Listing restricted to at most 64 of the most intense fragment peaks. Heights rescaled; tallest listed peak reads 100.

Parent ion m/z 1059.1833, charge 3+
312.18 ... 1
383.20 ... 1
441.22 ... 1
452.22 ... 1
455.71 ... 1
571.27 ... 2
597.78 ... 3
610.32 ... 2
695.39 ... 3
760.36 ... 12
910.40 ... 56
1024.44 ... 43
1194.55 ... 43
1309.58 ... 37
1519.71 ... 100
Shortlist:
  ISLPHFLYASPDVSEPIDGLNPNEEEHR | high, 90%
Theoretical neutral mass: 3174.5258 Da
Precursor error: +0.7 ppm
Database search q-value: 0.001
Neutral mass: 3174.528 Da
Peptide ends: one end was not made by the enzyme
Order taken from the database: I1-F6, L7-E15, P16-I17, G19-L20, P22-E25, H27-R28
Annotation: 312.18 (y2), 441.22 (y3), 910.40 (y7), 455.71 (y7^2), 1024.44 (y8), 1194.55 (y10), 597.78 (y10^2), 1309.58 (y11), 1519.71 (y13), 760.36 (y13^2), 695.39 (b6), 610.32 (internal PIDGLN)

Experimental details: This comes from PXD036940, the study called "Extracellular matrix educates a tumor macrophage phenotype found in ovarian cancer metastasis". The analysed material came from Homo sapiens. Conditions of this sample: clinical group: ovarian cancer metastasis; extract: ECM enrichment, urea solubilization, trypsin digest. Digestion protease: trypsin. MS used: Q Exactive.